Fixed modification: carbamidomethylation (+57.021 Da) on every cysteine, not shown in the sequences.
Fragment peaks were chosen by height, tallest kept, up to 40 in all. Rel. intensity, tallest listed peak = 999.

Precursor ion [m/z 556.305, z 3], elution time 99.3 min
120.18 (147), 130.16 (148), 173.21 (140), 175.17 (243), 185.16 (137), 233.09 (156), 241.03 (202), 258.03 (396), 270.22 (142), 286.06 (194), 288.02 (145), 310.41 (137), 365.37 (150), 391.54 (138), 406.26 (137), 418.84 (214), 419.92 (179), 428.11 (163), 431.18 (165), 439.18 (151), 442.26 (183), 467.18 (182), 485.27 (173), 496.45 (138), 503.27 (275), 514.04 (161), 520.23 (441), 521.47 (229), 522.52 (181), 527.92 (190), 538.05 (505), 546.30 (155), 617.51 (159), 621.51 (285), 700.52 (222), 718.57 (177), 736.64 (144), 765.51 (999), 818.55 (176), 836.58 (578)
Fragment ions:
y1 +R	175.17
y4 +TLM	520.23
y5 +T	621.51
y7 +GS	765.51
y8 +A	836.58
y8^2+	418.84
b2 +WV	286.06
b4 +FL	546.30
b5 +A	617.51
b6 +T	718.57
b6-18	700.52
a2	258.03
Imm-F	120.18
First choice: WVFLATLAGSTTLMR
Probability correct: 99%
Modified residues: none
Formula: C77H123N19O20S
Calculated mass: 1665.8912 Da
Matched intensity: 47%
Bonds covered: 9 of 14
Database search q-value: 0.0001
Observed mass: 1665.893 Da
Order taken from the database: W1-V2, F3-L4, G9-S10, T12-M14

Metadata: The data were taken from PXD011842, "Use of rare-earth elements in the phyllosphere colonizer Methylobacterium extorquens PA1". Sample: Methylorubrum extorquens PA1. The sample: strain: PA1; material: bacterial cells; setting: in planta (Arabidopsis thaliana phyllosphere). The protease used was trypsin. Fragmentation was carried out by HCD, with Orbitrap Fusion as the instrument. Expect fragment mass errors of up to 0.5 m/z.